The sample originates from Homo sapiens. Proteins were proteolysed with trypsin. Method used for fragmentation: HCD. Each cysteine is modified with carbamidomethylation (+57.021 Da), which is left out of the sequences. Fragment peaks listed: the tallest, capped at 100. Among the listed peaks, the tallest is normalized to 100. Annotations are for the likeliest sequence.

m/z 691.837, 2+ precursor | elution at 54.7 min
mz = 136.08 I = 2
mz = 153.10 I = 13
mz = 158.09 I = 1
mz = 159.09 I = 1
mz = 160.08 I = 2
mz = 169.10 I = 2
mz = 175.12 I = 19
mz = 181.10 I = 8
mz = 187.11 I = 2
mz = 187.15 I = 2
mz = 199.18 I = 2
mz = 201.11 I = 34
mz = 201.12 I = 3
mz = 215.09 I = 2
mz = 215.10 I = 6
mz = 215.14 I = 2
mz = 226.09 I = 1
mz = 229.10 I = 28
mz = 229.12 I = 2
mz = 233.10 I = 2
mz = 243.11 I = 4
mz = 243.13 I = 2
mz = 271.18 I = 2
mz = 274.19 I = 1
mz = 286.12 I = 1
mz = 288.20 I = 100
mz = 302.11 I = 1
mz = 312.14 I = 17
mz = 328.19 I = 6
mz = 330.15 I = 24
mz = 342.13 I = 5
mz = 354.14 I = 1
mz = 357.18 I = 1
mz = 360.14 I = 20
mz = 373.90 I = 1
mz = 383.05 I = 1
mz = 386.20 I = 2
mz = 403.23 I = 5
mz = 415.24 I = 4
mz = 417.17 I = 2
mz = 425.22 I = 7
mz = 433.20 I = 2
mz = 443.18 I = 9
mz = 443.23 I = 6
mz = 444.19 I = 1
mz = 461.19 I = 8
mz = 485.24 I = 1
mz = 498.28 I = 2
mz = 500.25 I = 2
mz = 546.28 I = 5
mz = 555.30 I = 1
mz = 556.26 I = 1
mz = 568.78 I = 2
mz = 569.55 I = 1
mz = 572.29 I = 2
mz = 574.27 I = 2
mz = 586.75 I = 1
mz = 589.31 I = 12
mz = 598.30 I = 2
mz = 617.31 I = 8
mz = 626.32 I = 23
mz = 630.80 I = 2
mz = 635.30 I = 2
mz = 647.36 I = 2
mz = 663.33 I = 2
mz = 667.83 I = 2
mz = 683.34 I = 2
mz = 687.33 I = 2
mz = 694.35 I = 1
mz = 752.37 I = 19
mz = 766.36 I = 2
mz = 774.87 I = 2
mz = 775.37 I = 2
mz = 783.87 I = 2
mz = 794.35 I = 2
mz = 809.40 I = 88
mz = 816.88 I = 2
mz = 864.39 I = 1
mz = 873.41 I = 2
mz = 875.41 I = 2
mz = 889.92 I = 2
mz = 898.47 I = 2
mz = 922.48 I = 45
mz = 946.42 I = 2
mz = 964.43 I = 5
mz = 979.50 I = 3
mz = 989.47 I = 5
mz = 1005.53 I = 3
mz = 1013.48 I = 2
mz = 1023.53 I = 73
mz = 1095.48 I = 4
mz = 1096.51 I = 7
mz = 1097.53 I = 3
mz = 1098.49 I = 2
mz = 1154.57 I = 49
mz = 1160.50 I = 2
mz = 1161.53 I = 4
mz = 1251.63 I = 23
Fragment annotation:
Y immonium 136.08
y1-NH3 158.09
W immonium 159.09
y1 175.12
int(TL-CO) 187.15
a2 201.11
int(DI-CO) 201.12
int(MT-H2O) 215.09
int(TL) 215.14
b2 229.10
int(DI) 229.12
int(MT) 233.10
y2-NH3 271.18
y2 288.20
int(WD) 302.11
int(PMT-H2O) 312.14
int(PMT) 330.15
b3-H2O 342.13
b3 360.14
y3-NH3 386.20
y3 403.23
a4 433.20
b4-H2O 443.18
int(PMTL) 443.23
b4 461.19
int(PMTLG) 500.25
a5 546.28
b5-H2O 556.26
y9-H2O++ 568.78
y4-NH3 572.29
b5 574.27
y4 589.31
y10-H2O++ 617.31
y10++ 626.32
y5 752.37
b7 794.35
y6 809.40
y7 922.48
y8-H2O 1005.53
y8 1023.53
b9 1095.48
y9 1154.57
y10 1251.63
Proposed peptide: MPMTLGYWDIR
ID confidence: very strong, 99%
Mods: none | Chemical formula: C63H95N15O16S2 | Matched intensity: 82% | Bond coverage: 10 of 10 | Protein match: Glutathione S-transferase Mu 5 (GSTM5, P46439) | Residues: 1-11 | Protein's organism: Homo sapiens